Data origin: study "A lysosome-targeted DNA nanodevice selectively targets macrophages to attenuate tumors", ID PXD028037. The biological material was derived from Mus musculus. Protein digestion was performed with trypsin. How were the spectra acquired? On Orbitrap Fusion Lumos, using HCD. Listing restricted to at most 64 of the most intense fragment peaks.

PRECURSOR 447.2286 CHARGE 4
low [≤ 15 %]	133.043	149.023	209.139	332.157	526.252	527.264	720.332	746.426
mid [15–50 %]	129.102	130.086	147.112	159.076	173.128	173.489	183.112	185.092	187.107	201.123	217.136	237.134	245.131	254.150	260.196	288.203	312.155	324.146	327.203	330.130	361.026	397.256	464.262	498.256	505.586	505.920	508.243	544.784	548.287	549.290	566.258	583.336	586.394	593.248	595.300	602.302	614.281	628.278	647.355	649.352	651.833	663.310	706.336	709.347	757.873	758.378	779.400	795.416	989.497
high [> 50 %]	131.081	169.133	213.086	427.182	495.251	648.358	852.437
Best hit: ISAPDVDVHGPDWHLK
Estimated confidence: 99%
Intensity explained: 50% | Species: Mus musculus | Residues the ladder does not order: I1-S2, P11-D12
Peak labels: 147.112 -> y1 | 260.196 -> y2 | 397.256 -> y3 | 583.336 -> y4 | 795.416 -> y6 | 852.437 -> y7 | 989.497 -> y8 | 495.251 -> y8^2 | 544.784 -> y9^2 | 602.302 -> y10^2 | 651.833 -> y11^2 | 709.347 -> y12^2 | 757.873 -> y13^2 | 505.586 -> y13^3 | 201.123 -> b2 | 129.102 -> y1-H2O | 130.086 -> y1-NH3 | 183.112 -> b2-H2O | 254.150 -> b3-H2O | 779.400 -> b8-H2O | 173.128 -> a2 | 312.155 -> int. PDV | 330.130 -> int. DVD | 427.182 -> int. PDVD | 526.252 -> int. PDVDV | 663.310 -> int. PDVDVH | 505.920 -> y13^3 iso1 | 758.378 -> y13^2 iso1